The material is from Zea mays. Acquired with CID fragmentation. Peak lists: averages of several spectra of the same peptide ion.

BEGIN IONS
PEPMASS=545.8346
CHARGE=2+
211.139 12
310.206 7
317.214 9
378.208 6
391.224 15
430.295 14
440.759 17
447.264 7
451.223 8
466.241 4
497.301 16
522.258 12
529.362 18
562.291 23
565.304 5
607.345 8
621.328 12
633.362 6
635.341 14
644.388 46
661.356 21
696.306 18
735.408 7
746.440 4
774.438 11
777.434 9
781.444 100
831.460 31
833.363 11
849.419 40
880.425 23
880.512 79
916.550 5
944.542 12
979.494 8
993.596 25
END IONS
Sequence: PLVHDVLGLK
Probability correct: 0.99
Bonds covered: 9 of 9 | Order not shown by the fragments: none
Peak labels: [(781.444, "y7"), (880.512, "y8"), (644.388, "y6"), (831.460, "b8"), (993.596, "y9"), (562.291, "b5"), (661.356, "b6"), (529.362, "y5"), (440.759, "y8(2+)"), (497.301, "y9(2+)"), (391.224, "y7(2+)"), (430.295, "y4"), (944.542, "b9"), (211.139, "b2"), (774.438, "b7"), (317.214, "y3"), (451.223, "VHDV internal"), (310.206, "b3"), (447.264, "b4"), (633.362, "a6"), (916.550, "a9"), (746.440, "a7")]